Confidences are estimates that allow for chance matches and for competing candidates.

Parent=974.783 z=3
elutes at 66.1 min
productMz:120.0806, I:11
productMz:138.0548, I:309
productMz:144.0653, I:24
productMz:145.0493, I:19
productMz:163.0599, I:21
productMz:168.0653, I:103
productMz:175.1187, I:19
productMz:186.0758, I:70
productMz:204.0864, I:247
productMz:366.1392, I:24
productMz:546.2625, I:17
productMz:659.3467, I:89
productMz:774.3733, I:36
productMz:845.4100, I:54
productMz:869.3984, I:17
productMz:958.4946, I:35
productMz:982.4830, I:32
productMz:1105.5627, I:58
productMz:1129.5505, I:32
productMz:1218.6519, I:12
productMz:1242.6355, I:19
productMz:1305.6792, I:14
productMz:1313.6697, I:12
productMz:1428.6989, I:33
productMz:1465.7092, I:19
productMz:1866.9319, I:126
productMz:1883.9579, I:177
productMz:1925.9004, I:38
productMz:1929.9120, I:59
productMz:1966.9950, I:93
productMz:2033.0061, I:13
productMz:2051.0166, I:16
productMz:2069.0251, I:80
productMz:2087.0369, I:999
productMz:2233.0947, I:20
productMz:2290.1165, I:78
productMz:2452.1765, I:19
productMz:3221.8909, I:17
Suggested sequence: (+304.21)-N(+1038.38)C(+57.02)SIFLADINQER
Estimated probability: 90%
Other possibilities: -
Modifications: a TMTpro tag on the N-terminus, an N-glycan of composition HexNAc2Hex3Fuc1 on N1 and carbamidomethylation on C2
Monoisotopic mass: 2921.3283 Da
Bonds covered: 10 of 12
Protein match: Palmitoyl-protein thioesterase 1 (Ppt1, P45479)
Species: Rattus norvegicus
Ions assigned: 175.1187 y1 | 546.2625 y4 | 659.3467 y5 | 774.3733 y6 | 845.4100 y7 | 958.4946 y8 | 1105.5627 y9 | 1218.6519 y10 | 1305.6792 y11 | 1465.7092 y12 | 138.0548 HexNAc fragment oxonium | 144.0653 HexNAc fragment oxonium | 168.0653 HexNAc-2H2O oxonium | 186.0758 HexNAc-H2O oxonium | 204.0864 HexNAc oxonium | 366.1392 HexHexNAc oxonium | 1883.9579 Y0 | 2087.0369 Y1 | 2233.0947 Y1+Fuc | 2290.1165 Y2 | 2452.1765 Y3 | 120.0806 imm(F)

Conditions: Sample species: Rattus norvegicus. The sample: material: hippocampus; time: aged (70 weeks old at start); tmt mix: ethanol gavage and water gavage rats; fraction: 23. The enzyme used for digestion was trypsin. MS/MS acquired on Q Exactive HF.